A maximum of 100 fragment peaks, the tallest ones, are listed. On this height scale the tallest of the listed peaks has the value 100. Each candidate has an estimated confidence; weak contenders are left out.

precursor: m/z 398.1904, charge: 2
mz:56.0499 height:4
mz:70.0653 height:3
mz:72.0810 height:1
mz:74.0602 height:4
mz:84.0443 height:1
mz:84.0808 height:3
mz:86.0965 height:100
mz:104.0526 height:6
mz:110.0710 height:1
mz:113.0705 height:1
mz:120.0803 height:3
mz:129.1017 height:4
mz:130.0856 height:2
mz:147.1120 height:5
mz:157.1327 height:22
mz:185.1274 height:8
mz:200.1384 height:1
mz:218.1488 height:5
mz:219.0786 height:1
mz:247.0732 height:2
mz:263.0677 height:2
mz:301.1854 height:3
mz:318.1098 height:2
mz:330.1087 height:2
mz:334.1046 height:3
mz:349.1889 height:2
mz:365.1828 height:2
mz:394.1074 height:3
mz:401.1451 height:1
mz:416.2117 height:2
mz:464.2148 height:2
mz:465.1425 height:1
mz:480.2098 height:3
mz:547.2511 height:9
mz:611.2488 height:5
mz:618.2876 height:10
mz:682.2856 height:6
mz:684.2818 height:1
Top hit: LAM[+15.9949]DMAK
Certainty: toss-up, 60%
Other contenders: LAMDM[+15.9949]AK (toss-up, 40%)
Observed mass: 794.366 Da
Labelled peaks, taking the likeliest candidate:
147.1120 y1 +K
218.1488 y2 +A
349.1889 y3 +M
464.2148 y4 +D
611.2488 y5 +M[+15.9949]
682.2856 y6 +A
185.1274 b2 +LA
129.1017 y1-18
130.0856 y1-17
200.1384 y2-18
547.2511 y5-64
618.2876 y6-64
157.1327 a2
219.0786 internal AM[+15.9949]
247.0732 internal DM
263.0677 internal M[+15.9949]D
318.1098 internal DMA
334.1046 internal AM[+15.9949]D
394.1074 internal M[+15.9949]DM
465.1425 internal AM[+15.9949]DM
84.0808 Imm-K-17
86.0965 Imm-L/I
104.0526 Imm-M

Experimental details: The sample was digested using trypsin. Precursor fragmentation: HCD.